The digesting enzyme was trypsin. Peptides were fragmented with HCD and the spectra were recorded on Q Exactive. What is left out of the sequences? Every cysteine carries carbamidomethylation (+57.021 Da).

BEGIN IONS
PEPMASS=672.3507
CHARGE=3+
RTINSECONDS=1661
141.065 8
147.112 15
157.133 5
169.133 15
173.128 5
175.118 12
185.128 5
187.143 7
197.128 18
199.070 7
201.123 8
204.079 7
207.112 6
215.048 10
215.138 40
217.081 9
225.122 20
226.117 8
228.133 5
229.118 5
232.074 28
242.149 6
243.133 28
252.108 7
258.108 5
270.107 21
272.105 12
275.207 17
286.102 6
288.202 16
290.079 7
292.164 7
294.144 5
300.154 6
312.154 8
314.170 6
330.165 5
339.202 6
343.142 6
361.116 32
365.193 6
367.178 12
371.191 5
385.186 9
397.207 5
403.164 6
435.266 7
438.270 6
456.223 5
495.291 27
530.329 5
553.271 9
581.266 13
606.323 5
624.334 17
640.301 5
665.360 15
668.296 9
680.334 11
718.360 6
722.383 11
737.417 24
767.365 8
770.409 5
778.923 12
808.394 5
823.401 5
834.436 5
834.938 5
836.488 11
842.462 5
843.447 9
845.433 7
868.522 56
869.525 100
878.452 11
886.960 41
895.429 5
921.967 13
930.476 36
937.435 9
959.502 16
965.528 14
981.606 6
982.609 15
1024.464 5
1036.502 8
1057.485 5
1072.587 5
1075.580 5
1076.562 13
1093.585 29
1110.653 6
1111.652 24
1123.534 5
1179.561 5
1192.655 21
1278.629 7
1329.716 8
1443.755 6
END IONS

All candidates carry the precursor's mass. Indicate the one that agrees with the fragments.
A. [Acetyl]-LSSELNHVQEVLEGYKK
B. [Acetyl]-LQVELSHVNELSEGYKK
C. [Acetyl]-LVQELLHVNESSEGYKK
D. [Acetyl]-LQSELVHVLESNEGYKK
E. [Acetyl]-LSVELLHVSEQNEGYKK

Best fit: A

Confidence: 85%
Fragment assignments: [(147.112, "y1 +K"), (275.207, "y2 +K"), (438.270, "y3 +Y"), (495.291, "y4 +G"), (624.334, "y5 +E"), (737.417, "y6 +L"), (836.488, "y7 +V"), (965.528, "y8 +E"), (1093.585, "y9 +Q"), (1192.655, "y10 +V"), (1329.716, "y11 +H"), (665.360, "y11²⁺"), (1443.755, "y12 +N"), (722.383, "y12²⁺"), (778.923, "y13²⁺ +L"), (843.447, "y14²⁺ +E"), (886.960, "y15²⁺ +S"), (930.476, "y16²⁺ +S"), (243.133, "b2 +[Acetyl]-LS"), (330.165, "b3 +S"), (1179.561, "b10"), (1278.629, "b11 +V"), (606.323, "y5-H2O"), (1075.580, "y9-H2O"), (1076.562, "y9-NH3"), (770.409, "y13-NH3²⁺"), (834.436, "y14-H2O²⁺"), (834.938, "y14-NH3²⁺"), (878.452, "y15-NH3²⁺"), (921.967, "y16-NH3²⁺"), (225.122, "b2-H2O"), (312.154, "b3-H2O"), (215.138, "a2"), (199.070, "internal-SE-H2O"), (201.123, "internal-EV-CO"), (217.081, "internal-SE"), (228.133, "internal-LN"), (229.118, "internal-EV"), (252.108, "internal-NH"), (258.108, "internal-QE"), (292.164, "internal-YK"), (300.154, "internal-LEG"), (365.193, "internal-LNH")]